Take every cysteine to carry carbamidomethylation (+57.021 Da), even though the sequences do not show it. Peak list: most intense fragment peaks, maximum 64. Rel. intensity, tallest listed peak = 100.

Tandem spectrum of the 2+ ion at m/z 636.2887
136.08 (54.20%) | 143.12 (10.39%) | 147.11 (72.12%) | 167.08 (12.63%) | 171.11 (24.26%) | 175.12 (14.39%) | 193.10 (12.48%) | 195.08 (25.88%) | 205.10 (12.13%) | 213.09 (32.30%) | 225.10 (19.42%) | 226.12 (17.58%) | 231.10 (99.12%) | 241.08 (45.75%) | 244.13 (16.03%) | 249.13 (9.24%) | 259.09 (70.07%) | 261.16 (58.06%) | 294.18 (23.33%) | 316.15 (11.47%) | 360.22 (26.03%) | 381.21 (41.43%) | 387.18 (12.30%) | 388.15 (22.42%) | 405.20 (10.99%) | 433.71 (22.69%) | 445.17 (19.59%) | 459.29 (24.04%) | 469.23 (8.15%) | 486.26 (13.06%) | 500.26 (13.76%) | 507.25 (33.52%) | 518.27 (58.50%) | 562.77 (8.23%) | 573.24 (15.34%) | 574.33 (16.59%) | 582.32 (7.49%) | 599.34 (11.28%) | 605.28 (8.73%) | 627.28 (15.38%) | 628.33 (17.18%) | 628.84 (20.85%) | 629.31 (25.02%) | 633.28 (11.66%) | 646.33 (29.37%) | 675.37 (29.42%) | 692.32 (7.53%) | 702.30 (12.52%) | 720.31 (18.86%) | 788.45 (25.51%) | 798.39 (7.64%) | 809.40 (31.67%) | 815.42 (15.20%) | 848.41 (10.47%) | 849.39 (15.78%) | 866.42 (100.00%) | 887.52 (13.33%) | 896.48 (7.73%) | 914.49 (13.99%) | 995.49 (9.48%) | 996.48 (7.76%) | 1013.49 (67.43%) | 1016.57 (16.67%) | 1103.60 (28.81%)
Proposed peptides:
1. EEFGYQHSFK, confident
PTMs: none
Calculated monoisotopic mass: 1270.5619 Da
Precursor mass error: +0.8 ppm
Neutral mass: 1270.563 Da
Peptide ends: one end was not made by the enzyme
Matched peaks: 866.42 y7, 231.10 a2, 147.11 y1, 259.09 b2, 1013.49 y8, 518.27 y4, 136.08 immonium Y, 241.08 b2-H2O, 381.21 y3, 507.25 y8(2+), 809.40 y6, 646.33 y5, 629.31 y5-NH3, 294.18 y2, 433.71 y7(2+), 388.15 b3-H2O, 445.17 b4-H2O, 225.10 int. HS, 849.39 y7-NH3, 627.28 p-H2O(2+), 500.26 y4-H2O, 205.10 int. FG, 405.20 y6(2+), 848.41 y7-H2O, 562.77 y9-H2O(2+)

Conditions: The sample was sourced from Bombyx mori. Sample conditions: material: whole animal; time: egg, freshly laid (white); stage: egg. Protease: trypsin. The spectra come from Orbitrap Exploris 480, and fragmentation was by HCD.